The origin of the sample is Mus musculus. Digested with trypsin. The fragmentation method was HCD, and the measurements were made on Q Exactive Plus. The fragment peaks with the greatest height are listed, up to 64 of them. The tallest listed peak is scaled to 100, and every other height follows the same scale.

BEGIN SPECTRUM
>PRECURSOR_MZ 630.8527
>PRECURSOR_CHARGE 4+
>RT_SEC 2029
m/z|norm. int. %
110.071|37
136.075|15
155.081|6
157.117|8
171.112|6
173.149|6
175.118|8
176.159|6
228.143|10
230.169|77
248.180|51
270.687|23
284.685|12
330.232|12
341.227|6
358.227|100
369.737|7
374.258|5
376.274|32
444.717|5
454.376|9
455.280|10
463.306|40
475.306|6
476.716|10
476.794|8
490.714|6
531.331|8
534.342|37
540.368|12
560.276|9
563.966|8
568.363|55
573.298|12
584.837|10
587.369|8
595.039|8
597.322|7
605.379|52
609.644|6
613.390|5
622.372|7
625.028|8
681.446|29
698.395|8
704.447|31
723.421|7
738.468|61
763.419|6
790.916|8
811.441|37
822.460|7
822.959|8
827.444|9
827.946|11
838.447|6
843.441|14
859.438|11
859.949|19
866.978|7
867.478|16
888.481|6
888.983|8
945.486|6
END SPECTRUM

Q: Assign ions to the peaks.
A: 110.071 [Imm-H], 155.081 [internal GP], 171.112 [internal LG], 230.169 [intact tag], 330.232 [a(1)], 358.227 [b(1)], 376.274 [y(1)], 455.280 [b(2)], 463.306 [y(2)], 534.342 [y(3)], 540.368 [a(3)], 568.363 [b(3)], 573.298 [b(13)^3], 587.369 [y(4)-18], 605.379 [y(4)], 681.446 [b(4)], 704.447 [y(5)], 738.468 [b(5)], 790.916 [b(12)^2], 811.441 [y(13)-64^2], 843.441 [y(13)^2], 859.438 [b(13)^2]

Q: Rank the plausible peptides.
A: {"[TMT6plex]-QPLLGPPESM[Oxidation]REHVVAASK[TMT6plex]": "almost certain, 99%"}

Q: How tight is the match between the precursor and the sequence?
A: That is an error of -4.7 ppm, since the calculated m/z is 630.8557.